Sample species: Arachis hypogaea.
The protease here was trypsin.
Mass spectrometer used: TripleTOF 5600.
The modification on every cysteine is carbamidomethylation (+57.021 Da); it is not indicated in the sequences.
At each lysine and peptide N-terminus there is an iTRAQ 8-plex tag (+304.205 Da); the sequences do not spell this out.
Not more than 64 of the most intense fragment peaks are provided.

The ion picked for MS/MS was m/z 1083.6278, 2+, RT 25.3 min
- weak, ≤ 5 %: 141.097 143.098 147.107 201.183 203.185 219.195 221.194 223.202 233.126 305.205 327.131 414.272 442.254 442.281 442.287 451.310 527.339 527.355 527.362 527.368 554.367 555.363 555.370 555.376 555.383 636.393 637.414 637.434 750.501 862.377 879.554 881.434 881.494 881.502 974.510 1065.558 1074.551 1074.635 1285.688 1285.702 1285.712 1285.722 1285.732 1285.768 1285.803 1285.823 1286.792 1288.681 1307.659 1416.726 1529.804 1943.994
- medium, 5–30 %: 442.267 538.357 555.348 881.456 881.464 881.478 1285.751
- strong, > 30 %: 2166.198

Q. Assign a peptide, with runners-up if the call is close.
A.
#1 HLPNDPYFQLVSK	confident, 99%

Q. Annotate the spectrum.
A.
327.131 → PND internal
414.272 → a1
442.267 → b1
451.310 → y1
527.362 → a2
538.357 → y2
555.363 → b2
637.414 → y3
750.501 → y4
881.478 → b5
1285.751 → y8
1288.681 → b8
1416.726 → b9
1529.804 → b10